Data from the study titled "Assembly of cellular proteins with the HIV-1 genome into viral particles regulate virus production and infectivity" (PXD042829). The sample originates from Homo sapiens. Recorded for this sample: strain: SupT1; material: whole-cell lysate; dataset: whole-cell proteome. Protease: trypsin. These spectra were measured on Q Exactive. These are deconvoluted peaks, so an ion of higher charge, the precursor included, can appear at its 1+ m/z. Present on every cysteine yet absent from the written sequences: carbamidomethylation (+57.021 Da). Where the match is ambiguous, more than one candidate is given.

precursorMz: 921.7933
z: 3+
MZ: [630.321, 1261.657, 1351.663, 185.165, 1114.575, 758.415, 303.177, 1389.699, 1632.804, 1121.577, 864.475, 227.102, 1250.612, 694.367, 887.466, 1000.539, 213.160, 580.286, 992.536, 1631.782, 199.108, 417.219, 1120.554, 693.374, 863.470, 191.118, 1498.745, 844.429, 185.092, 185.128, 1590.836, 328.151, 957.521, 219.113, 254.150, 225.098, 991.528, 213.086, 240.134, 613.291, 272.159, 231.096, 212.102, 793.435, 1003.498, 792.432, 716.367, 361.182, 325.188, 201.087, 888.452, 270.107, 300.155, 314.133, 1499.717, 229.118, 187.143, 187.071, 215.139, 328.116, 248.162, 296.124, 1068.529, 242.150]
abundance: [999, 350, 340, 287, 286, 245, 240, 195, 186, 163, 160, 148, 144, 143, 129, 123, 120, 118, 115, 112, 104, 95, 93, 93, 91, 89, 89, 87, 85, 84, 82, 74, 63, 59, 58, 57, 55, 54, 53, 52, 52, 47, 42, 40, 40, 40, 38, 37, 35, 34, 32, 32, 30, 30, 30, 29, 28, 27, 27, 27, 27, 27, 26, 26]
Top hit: CKTIYEKLASAFTEEQ(deam)AVLYNQR (80%)
Annotation:
Q(deam)AV internal: 300.16
y2: 303.18
y3: 417.22
y4: 580.29
y5: 693.37
y6: 792.43
y6 13C: 793.44
y7: 863.47
y8: 992.54
y9: 1121.58
y10: 1250.61
y11: 1351.66
y12: 1498.75